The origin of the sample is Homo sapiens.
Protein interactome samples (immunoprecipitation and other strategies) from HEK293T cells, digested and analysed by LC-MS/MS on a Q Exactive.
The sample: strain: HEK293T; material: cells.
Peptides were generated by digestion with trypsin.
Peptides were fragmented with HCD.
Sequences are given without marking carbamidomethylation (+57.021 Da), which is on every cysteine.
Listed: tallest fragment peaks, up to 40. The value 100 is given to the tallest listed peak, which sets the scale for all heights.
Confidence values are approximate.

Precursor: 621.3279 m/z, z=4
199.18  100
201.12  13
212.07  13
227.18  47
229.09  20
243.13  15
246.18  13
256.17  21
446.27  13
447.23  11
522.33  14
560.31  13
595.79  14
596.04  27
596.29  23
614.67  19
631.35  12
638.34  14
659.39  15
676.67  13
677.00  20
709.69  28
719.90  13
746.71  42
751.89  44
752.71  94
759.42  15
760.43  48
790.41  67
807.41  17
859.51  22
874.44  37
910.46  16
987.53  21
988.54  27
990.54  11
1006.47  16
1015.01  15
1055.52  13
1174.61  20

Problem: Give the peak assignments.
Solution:
- y2 +VK, 246.18
- y4 +YL, 522.33
- y5 +H, 659.39
- y6 +T, 760.43
- y7 +V, 859.51
- y8 +E, 988.54
- y10 +GE, 1174.61
- y11++ +T, 638.34
- y16++, 910.46
- y18+++ +AH, 676.67
- y19+++ +V, 709.69
- y20+++ +E, 752.71
- y21+++ +L, 790.41
- b2 +IL, 227.18
- y19-NH3++, 1055.52
- b9-NH3, 990.54
- a2, 199.18
- VT internal, 201.12
- LE internal, 243.13
- y18+++ isotope, 677.00

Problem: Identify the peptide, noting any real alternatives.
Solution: ILEVAHTKDAETGEEVTHYLVK - 0.99

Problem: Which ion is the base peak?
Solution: m/z 199.18 represents a2, namely the first 2 residues (IL), charge 1+, minus CO.